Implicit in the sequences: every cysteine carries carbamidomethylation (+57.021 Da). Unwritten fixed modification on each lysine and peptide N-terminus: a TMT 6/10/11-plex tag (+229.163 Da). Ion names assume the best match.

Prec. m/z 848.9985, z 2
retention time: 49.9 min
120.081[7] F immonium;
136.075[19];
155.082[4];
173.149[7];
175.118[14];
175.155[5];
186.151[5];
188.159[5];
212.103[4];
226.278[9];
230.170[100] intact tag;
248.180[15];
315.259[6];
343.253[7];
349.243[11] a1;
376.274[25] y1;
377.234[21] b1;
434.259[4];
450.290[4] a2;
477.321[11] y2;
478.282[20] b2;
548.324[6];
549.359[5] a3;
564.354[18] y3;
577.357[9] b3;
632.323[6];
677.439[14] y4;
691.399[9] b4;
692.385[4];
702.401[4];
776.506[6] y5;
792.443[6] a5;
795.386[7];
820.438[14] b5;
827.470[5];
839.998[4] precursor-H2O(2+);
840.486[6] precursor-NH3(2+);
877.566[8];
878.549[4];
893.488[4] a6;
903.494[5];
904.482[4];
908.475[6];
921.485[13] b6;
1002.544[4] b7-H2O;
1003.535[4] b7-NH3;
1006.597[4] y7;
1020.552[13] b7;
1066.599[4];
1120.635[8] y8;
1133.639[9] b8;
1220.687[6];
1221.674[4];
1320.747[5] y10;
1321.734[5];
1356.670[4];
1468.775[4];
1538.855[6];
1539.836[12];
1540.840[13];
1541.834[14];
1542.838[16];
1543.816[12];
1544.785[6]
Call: FTVNETVLSTK
Reliability: near certain, 99%
Lower-ranked matches: none
Elemental formula: C71[13C]8H131N15[15N]2O23 | Monoisotopic mass: 1695.9813 Da | Backbone bonds with an ion: 10 of 10 | Organism: Homo sapiens | Observed mass: 1695.982 Da

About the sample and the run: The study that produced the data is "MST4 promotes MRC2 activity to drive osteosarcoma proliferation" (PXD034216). Source organism: Homo sapiens. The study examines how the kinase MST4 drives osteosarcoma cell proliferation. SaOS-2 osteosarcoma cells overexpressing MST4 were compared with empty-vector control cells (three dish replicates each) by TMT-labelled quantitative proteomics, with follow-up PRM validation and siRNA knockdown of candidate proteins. Sample conditions: strain: SaOS-2; material: osteosarcoma cells; tmt mix: MST4 overexpression and empty vector control, three replicates each. The protease here was trypsin. Which instrument and fragmentation? Orbitrap Fusion and HCD.